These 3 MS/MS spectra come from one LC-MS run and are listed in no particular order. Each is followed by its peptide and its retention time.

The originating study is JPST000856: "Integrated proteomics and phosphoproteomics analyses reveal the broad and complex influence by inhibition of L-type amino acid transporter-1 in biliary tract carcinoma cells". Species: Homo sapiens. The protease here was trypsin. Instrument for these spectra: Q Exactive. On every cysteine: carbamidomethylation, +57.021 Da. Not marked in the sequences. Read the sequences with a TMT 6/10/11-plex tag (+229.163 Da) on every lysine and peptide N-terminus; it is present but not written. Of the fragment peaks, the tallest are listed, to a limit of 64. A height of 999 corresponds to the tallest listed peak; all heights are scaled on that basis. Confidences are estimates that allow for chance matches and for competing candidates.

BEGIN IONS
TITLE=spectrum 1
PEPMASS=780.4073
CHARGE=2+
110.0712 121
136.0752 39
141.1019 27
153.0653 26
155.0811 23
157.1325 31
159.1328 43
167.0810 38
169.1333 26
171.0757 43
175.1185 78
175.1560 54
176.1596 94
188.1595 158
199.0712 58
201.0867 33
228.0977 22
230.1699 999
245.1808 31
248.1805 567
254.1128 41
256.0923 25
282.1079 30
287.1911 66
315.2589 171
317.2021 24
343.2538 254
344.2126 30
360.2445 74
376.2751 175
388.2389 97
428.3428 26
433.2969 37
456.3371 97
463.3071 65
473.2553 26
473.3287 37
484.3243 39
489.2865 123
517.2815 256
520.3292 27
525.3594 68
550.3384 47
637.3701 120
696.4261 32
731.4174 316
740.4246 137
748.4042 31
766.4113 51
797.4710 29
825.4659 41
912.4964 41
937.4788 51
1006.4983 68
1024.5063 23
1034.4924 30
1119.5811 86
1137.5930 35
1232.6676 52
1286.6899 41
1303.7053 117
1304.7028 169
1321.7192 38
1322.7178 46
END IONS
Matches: {"LLS[Phospho]GNESSSK": "very strong, 99%"}
Peak annotations: 230.1699 cleaved tag, 315.2589 a1, 343.2538 b1, 376.2751 y1, 428.3428 a2, 456.3371 b2, 463.3071 y2, 525.3594 b3-H3PO4, 550.3384 y3, 637.3701 y4, 696.4261 b5-H3PO4, 731.4174 parent-H3PO4(2+), 748.4042 y5-H2O, 766.4113 y5, 825.4659 b6-H3PO4, 912.4964 b7-H3PO4, 937.4788 y7, 1006.4983 y8-H3PO4, 1119.5811 y9-H3PO4
RT (min): 56.1

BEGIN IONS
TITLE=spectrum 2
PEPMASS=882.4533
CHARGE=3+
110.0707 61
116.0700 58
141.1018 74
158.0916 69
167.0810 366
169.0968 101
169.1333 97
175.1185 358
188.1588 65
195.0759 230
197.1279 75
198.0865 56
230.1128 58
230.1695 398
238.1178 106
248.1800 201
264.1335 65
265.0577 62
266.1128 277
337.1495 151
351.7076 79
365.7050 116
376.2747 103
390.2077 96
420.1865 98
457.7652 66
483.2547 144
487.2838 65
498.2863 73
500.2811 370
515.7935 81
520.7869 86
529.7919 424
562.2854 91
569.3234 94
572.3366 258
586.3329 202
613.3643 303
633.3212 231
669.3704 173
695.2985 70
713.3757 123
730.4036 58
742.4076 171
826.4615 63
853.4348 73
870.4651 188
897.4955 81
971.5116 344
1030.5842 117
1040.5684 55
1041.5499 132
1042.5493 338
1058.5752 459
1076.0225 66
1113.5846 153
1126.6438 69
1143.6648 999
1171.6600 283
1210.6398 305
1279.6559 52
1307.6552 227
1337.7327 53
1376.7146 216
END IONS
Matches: {"SRQELASGLPS[Phospho]PAATQELPVER": "very strong, 99%"}
Peak annotations: 141.1018 int PA-CO, 158.0916 y1-NH3, 169.0968 int PA, 169.1333 int PV-CO, 175.1185 y1, 197.1279 int PV, 230.1128 int TQ, 230.1695 cleaved tag, 265.0577 int PS[Phospho], 365.7050 b4(2+), 457.7652 b6(2+), 483.2547 y4-NH3, 500.2811 y4, 520.7869 b8-H2O(2+), 529.7919 b8(2+), 586.3329 b9(2+), 613.3643 y5, 669.3704 b11-H3PO4(2+), 713.3757 b4-NH3, 730.4036 b4, 742.4076 y6, 826.4615 b5-NH3, 853.4348 y7-NH3, 870.4651 y7, 897.4955 b6-NH3, 971.5116 y8, 1030.5842 a8, 1040.5684 b8-H2O, 1041.5499 b8-NH3, 1042.5493 y9, 1058.5752 b8, 1113.5846 y10, 1143.6648 a9, 1171.6600 b9, 1210.6398 y11, 1279.6559 y12-H3PO4, 1337.7327 b11-H3PO4, 1376.7146 y13-H3PO4
RT (min): 67.0

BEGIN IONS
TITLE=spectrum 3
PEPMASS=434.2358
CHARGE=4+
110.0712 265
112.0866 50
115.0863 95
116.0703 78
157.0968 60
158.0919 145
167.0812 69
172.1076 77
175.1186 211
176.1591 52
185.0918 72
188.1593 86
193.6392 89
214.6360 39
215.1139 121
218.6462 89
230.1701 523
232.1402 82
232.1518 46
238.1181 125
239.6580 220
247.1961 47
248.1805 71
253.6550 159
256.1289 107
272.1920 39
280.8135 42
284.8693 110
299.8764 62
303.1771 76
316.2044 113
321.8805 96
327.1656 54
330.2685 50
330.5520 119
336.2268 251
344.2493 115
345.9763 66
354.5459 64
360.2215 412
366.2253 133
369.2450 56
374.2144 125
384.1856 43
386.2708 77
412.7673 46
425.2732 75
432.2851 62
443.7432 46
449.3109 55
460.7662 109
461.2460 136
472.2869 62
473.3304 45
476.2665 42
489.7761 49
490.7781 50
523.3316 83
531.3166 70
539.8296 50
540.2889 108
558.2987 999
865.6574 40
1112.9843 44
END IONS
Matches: {"RHKT[Phospho]DPSAAGR": "very strong, 99%"}
Peak annotations: 110.0712 imm(H), 112.0866 imm(R-NH3), 158.0919 y1-NH3, 175.1186 y1, 193.6392 b1(2+), 215.1139 y2-NH3, 230.1701 cleaved tag, 232.1402 y2, 238.1181 int PSA-H2O, 253.6550 b2-NH3(2+), 256.1289 int PSA, 303.1771 y3, 327.1656 int PSAA, 374.2144 y4, 384.1856 int PSAAG, 386.2708 b1, 432.2851 b3-NH3(2+), 461.2460 y5, 523.3316 b2, 539.8296 b5-H3PO4(2+), 540.2889 y6-H2O, 558.2987 y6
RT (min): 25.1